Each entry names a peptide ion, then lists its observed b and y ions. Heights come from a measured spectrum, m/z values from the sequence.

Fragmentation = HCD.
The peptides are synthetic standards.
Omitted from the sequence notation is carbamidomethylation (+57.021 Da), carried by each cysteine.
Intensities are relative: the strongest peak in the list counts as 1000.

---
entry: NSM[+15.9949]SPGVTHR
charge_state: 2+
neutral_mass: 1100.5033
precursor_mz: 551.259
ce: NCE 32
mass: [175.119, 202.082, 312.178, 333.688, 349.118, 377.204, 413.226, 436.150, 450.721, 494.237, 512.294, 569.315, 666.368, 753.400, 900.436, 987.468]
rel: [220, 110, 60, 130, 170, 40, 220, 70, 50, 110, 40, 120, 1000, 610, 130, 20]
annotation: ["y1", "b2", "y2", "y6²⁺", "b3", "y7²⁺", "y3", "b4", "y8²⁺", "y9²⁺", "y4", "y5", "y6", "y7", "y8", "y9"]

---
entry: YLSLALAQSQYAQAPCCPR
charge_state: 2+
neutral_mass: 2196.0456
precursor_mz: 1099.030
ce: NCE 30
mass: [272.172, 277.155, 364.187, 548.308, 661.392, 689.286, 732.429, 760.323, 888.381, 959.419, 1122.482, 1250.541, 1337.573, 1465.631, 1536.668, 1649.752, 1720.789]
rel: [140, 110, 120, 140, 30, 1000, 20, 410, 170, 260, 250, 150, 350, 240, 230, 80, 30]
annotation: ["y2", "b2", "b3", "b5", "b6", "y5", "b7", "y6", "y7", "y8", "y9", "y10", "y11", "y12", "y13", "y14", "y15"]

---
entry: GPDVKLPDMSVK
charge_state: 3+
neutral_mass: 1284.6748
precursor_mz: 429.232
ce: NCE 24
mass: [147.113, 155.081, 246.181, 270.108, 305.682, 333.213, 338.670, 354.208, 369.177, 395.212, 411.721, 459.260, 464.254, 497.272, 508.794, 520.758, 566.308, 579.281, 610.356, 614.834, 676.333, 789.417, 822.436, 917.512, 1040.508]
rel: [90, 190, 30, 130, 40, 70, 370, 10, 90, 30, 30, 260, 180, 50, 240, 10, 1000, 140, 130, 40, 610, 200, 20, 50, 10]
annotation: ["y1", "b2", "y2", "b3", "b6²⁺", "y3", "y6²⁺", "b7²⁺", "b4", "y7²⁺", "b8²⁺", "y8²⁺", "y4", "b5", "y9²⁺", "b10²⁺", "y10²⁺", "y5", "b6", "y11²⁺", "y6", "y7", "b8", "y8", "b10"]

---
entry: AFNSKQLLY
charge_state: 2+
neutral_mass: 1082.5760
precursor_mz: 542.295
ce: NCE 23
mass: [182.081, 219.113, 295.165, 333.156, 338.674, 395.216, 408.249, 420.188, 433.243, 451.758, 506.777, 536.308, 548.283, 664.403, 676.341, 751.435, 789.425, 865.478, 902.509]
rel: [1000, 210, 270, 50, 20, 180, 20, 30, 40, 200, 30, 20, 30, 60, 130, 150, 770, 470, 820]
annotation: ["y1", "b2", "y2", "b3", "b6²⁺", "b7²⁺", "y3", "b4", "y7²⁺", "b8²⁺", "y8²⁺", "y4", "b5", "y5", "b6", "y6", "b7", "y7", "b8"]

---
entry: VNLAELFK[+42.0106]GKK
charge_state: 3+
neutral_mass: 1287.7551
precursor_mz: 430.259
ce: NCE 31
mass: [147.113, 214.119, 275.208, 325.205, 332.229, 381.747, 446.269, 481.787, 502.335, 538.329, 595.351, 649.403, 762.487, 891.530, 962.567]
rel: [350, 590, 40, 120, 440, 190, 230, 640, 440, 330, 300, 880, 810, 840, 1000]
annotation: ["y1", "b2", "y2", "y5²⁺", "y3", "y6²⁺", "y7²⁺", "y8²⁺", "y4", "y9²⁺", "y10²⁺", "y5", "y6", "y7", "y8"]

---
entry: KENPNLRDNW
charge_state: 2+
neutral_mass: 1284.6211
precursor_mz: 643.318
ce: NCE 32
mass: [205.097, 258.145, 319.140, 372.188, 457.728, 484.251, 514.749, 541.273, 590.268, 703.352, 817.395, 914.448, 967.496, 1028.491, 1157.533]
rel: [37, 93, 37, 130, 74, 74, 37, 74, 74, 74, 93, 1000, 37, 704, 519]
annotation: ["y1", "b2", "y2", "b3", "y7²⁺", "b8²⁺", "y8²⁺", "b9²⁺", "y4", "y5", "y6", "y7", "b8", "y8", "y9"]

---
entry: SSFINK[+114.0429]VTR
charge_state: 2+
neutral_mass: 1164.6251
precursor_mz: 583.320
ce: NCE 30
mass: [175.071, 175.119, 276.167, 322.140, 366.212, 375.235, 422.754, 435.224, 496.288, 539.804, 617.373, 731.416, 844.500, 991.568]
rel: [110, 250, 190, 220, 30, 150, 70, 30, 280, 60, 200, 1000, 510, 190]
annotation: ["b2", "y1", "y2", "b3", "y5²⁺", "y3", "y6²⁺", "b4", "y7²⁺", "y8²⁺", "y4", "y5", "y6", "y7"]

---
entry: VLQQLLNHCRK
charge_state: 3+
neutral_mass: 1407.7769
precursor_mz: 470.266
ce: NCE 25
mass: [213.160, 341.218, 357.677, 414.219, 463.245, 470.761, 534.790, 598.819, 600.303, 655.362, 714.346, 827.430, 940.515]
rel: [140, 20, 10, 30, 10, 80, 220, 1000, 20, 490, 20, 20, 10]
annotation: ["b2", "b3", "y5²⁺", "y6²⁺", "y3", "y7²⁺", "y8²⁺", "y9²⁺", "y4", "y10²⁺", "y5", "y6", "y7"]